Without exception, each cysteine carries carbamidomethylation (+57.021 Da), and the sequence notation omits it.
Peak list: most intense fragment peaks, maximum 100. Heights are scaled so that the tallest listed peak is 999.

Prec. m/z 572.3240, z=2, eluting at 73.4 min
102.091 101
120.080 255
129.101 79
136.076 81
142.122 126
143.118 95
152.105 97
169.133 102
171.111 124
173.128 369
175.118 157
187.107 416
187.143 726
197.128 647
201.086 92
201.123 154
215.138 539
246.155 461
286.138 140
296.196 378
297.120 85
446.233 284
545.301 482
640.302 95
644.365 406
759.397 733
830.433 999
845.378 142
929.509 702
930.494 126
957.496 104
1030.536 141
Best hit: LTVADVVAEAR
Confidence: confident, 99%
Monoisotopic mass: 1142.6295 Da | Error: +3.4 ppm | Share of listed intensity explained: 79% | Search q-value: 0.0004 | Measured neutral mass: 1142.633 Da
Annotation: 143.118 [internal VA-CO], 171.111 [internal VA], 173.128 [internal TV-CO], 175.118 [y1], 187.143 [a2], 197.128 [b2-H2O], 201.086 [internal AE], 201.123 [internal TV], 215.138 [b2], 246.155 [y2], 286.138 [internal VAD], 296.196 [b3-H2O], 446.233 [y4], 545.301 [y5], 644.365 [y6], 759.397 [y7], 830.433 [y8], 929.509 [y9]

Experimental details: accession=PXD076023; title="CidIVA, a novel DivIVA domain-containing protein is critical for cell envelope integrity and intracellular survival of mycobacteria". The sample: organism: Mycobacterium smegmatis; material: cell lysate immunoprecipitate; treatment: anti-FLAG pull-down; time: 12 h growth. Peptides were produced with trypsin as the protease. Data were collected with HCD fragmentation on orbitrap.